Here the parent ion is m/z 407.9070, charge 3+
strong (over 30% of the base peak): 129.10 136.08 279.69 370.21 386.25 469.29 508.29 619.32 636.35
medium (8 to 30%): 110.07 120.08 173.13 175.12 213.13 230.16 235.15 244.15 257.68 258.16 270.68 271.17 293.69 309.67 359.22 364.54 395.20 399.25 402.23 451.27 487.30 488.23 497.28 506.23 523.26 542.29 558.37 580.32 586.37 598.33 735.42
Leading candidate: RTKTVQGYRL 99%
Modified residues: none; Formula: C53H92N18O15; Calculated monoisotopic mass: 1220.6990 Da; Taxon: Homo sapiens; Order not fixed by the main ion series: R1-T2, Y8-L10
Peak labels: immonium Y 136.08, b4-H2O++ 235.15, b4++ 244.15, b2 258.16, y2-NH3 271.17, b5++ 293.69, b3 386.25, p-NH3+++ 402.23, y3 451.27, b4-H2O 469.29, b4 487.30, y4 508.29, a5 558.37, b5 586.37, y5-NH3 619.32, y5 636.35, y6 735.42

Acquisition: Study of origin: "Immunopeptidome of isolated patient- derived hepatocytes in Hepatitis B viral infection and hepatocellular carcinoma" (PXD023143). The sample was sourced from Homo sapiens. The sample: extract: HLA-I bound peptides (immunoprecipitation). Note that the peptides were measured with no protease digestion. The fragmentation method was HCD, and the measurements were made on Orbitrap Fusion Lumos.